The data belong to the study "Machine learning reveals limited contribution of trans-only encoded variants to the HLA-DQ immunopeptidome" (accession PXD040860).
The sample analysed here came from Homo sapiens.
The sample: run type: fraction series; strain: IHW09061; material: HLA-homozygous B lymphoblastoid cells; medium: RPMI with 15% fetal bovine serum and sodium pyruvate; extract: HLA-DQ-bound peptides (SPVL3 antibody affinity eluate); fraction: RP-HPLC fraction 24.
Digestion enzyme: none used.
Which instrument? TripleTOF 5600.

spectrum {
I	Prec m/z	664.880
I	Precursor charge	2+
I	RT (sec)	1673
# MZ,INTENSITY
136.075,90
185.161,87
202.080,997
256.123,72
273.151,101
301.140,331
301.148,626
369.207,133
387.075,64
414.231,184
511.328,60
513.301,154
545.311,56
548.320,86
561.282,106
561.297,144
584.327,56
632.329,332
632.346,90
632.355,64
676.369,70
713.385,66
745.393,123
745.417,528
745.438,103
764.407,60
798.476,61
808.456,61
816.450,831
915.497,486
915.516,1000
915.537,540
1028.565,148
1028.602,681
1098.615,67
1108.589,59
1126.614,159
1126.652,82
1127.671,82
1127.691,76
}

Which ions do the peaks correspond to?
561.297 y5 | 632.329 y6 +A | 745.417 y7 +L | 816.450 y8 +A | 915.516 y9 +V | 1028.602 y10 +I | 1127.671 y11 +V | 202.080 b2 +SN | 301.148 b3 +V | 414.231 b4 +I | 513.301 b5 +V | 584.327 b6 +A | 1126.614 b11 | 1108.589 b11-H2O | 273.151 a3 | 1098.615 a11

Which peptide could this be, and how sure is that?
SNVIVALARDSLA
Reliability: firm, 99%